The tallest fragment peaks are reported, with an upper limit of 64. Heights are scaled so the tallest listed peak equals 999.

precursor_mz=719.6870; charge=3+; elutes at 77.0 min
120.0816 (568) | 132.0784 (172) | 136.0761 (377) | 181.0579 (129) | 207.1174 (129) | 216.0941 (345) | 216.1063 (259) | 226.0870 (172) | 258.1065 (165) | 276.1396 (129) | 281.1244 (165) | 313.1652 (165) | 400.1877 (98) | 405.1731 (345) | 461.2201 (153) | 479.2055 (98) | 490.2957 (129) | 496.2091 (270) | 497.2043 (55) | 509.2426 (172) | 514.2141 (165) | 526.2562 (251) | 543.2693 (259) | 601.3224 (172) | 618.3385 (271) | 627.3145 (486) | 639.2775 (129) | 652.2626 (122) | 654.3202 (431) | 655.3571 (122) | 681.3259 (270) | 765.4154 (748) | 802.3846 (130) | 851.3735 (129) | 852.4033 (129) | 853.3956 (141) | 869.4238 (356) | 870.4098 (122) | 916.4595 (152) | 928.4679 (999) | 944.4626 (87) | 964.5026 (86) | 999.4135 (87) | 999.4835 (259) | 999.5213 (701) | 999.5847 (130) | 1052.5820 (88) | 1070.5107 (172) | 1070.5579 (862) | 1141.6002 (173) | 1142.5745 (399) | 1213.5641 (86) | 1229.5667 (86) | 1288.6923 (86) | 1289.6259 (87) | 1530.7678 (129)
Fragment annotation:
- 120.0816: imm(F)
- 136.0761: imm(Y)
- 216.0941: b2
- 400.1877: b4
- 461.2201: internal-NQFA
- 490.2957: y4
- 496.2091: b5-H2O
- 497.2043: b5-NH3
- 601.3224: y5-NH3
- 618.3385: y5
- 627.3145: b6
- 654.3202: internal-PSNINQ
- 765.4154: y6
- 852.4033: b8-NH3
- 869.4238: b8
- 928.4679: y7
- 999.5213: y8
- 1070.5107: b10-NH3
- 1070.5579: y9
- 1141.6002: y10
- 1229.5667: b12
- 1530.7678: y13
Leading candidate: TNPSNINQFAAAYFQELTK, confident
Modifications: none | Molecular formula: C97H145N25O31 | Monoisotopic mass: 2156.0538 Da | Intensity explained: 58% | Measured neutral mass: 2156.039 Da

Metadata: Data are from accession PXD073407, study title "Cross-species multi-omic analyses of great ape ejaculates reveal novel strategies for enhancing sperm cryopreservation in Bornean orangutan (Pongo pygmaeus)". The study's record names Pan troglodytes and Pongo pygmaeus. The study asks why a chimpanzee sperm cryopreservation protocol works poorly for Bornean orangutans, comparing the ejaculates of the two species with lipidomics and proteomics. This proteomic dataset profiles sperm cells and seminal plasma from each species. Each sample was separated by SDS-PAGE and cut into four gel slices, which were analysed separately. The sample: material: sperm cells. The protease used was trypsin. Spectra from Orbitrap Fusion.